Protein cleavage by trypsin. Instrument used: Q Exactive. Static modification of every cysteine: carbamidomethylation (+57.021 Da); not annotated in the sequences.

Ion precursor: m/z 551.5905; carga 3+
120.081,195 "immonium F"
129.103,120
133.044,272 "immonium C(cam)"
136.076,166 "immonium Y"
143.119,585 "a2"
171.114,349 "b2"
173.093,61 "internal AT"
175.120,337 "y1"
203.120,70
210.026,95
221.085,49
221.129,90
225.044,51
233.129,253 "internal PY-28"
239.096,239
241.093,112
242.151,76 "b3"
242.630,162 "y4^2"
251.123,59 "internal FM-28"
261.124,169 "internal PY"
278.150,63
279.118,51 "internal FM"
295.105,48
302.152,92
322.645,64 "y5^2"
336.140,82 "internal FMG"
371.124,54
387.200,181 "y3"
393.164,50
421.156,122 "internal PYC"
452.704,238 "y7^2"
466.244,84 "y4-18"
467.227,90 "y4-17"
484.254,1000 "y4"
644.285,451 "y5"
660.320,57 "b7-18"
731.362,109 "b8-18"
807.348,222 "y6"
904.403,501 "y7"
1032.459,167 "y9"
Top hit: GLATFMGAPYCPPDR 0.99
PTMs: only the fixed ones | Calculated monoisotopic mass: 1651.7487 Da | Matched intensity: 84% | Bonds covered: 9 of 14 | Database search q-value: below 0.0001 | Residues the ladder does not order: G1-L2, T4-M6, G7-A8, P13-D14